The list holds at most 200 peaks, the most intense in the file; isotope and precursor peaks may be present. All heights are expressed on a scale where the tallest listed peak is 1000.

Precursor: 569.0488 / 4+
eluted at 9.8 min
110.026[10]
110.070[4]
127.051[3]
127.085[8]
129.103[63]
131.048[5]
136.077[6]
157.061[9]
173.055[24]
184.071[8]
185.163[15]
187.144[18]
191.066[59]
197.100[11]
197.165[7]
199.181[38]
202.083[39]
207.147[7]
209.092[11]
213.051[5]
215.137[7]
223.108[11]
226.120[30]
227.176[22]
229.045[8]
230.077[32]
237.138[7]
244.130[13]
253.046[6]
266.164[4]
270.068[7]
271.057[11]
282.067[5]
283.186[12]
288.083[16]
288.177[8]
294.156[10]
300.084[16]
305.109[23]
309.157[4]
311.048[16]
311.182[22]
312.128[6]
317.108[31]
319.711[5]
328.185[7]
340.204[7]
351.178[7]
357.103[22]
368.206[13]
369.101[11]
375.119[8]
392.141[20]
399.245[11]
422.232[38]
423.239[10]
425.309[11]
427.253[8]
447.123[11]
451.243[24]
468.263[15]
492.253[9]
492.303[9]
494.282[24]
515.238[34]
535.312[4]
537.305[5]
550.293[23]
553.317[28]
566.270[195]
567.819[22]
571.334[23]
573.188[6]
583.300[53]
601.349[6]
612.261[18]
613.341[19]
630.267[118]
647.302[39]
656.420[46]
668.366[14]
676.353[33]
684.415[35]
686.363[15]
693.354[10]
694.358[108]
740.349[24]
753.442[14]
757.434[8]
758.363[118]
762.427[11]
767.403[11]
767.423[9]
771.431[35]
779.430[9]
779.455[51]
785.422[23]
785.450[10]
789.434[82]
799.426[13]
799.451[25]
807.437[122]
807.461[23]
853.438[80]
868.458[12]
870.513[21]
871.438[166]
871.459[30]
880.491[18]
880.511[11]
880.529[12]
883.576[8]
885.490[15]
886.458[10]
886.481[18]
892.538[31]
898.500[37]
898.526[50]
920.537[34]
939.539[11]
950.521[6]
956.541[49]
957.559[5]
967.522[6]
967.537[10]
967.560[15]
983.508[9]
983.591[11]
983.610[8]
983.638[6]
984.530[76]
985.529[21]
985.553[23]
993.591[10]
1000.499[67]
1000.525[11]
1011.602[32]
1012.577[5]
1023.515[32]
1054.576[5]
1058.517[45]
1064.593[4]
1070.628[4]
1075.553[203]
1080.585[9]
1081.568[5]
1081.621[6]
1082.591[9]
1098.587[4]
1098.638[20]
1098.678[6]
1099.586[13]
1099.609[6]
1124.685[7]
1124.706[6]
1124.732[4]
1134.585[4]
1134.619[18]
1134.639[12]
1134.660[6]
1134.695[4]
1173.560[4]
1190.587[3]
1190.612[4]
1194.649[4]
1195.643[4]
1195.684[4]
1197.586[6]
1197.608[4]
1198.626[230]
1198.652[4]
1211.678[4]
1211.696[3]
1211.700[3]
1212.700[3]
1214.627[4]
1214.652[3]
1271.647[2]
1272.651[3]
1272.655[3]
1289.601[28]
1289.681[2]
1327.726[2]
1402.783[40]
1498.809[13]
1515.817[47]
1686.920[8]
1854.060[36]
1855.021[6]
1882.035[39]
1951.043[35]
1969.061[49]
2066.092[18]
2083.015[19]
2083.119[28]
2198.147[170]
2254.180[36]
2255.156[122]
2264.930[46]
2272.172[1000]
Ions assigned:
191.066,y2
305.109,y3
392.141,y4
1075.553,y11
1190.587,y12
1515.817,y15
311.182,b3
368.206,b4
515.238,b5
630.267,b6
758.363,b7
871.438,b8
984.530,b9
1198.626,b11
1882.035,b18
1969.061,b19
2083.119,b20
2198.147,b21
1099.586,b21^2
173.055,y2-18
288.083,y3-17
375.119,y4-17
1000.525,y10-18
1058.517,y11-17
1173.560,y12-17
1271.647,y13-18
693.354,y14-17^2
1498.809,y15-17
871.459,y17-17^2
294.156,b3-17
351.178,b4-17
451.243,b5-64
566.270,b6-64
612.261,b6-18
740.349,b7-18
853.438,b8-18
920.537,b9-64
1951.043,b19-18
2066.092,b20-17
127.085,a2
283.186,a3
956.541,a9
317.108,int SND
328.185,int IVD
399.245,int GRGK
985.529,b9 M+1
1272.651,y13-18 M+1
1272.655,y13-18 M+1
Candidate: GPRGM[Oxidation]DKLIVDGRGKATISNDG (prob. 99%)
Modifications: oxidation on M5; Chemical formula: C93H161N31O33S; Precursor mass error: +3.0 ppm; Share of listed intensity explained: 38%; Backbone bonds with an ion: 13 of 21; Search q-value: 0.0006; Protein: T-complex protein 1 subunit eta (CCT7, Q99832); Location: 41-62; Precursor neutral mass: 2272.166 Da; Residues whose order the peaks leave open: G1-R3, G12-I18

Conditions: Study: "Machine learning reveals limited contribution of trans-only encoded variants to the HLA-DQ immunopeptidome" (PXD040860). The sample material stems from Homo sapiens. Sample conditions: run type: fraction series; strain: IHW09090; material: HLA-homozygous B lymphoblastoid cells; medium: RPMI with 15% fetal bovine serum and sodium pyruvate; extract: HLA-DQ-bound peptides (SPVL3 antibody affinity eluate); fraction: RP-HPLC fraction 19. Proteolytic digestion was not part of the sample preparation. The measurements were made on TripleTOF 5600.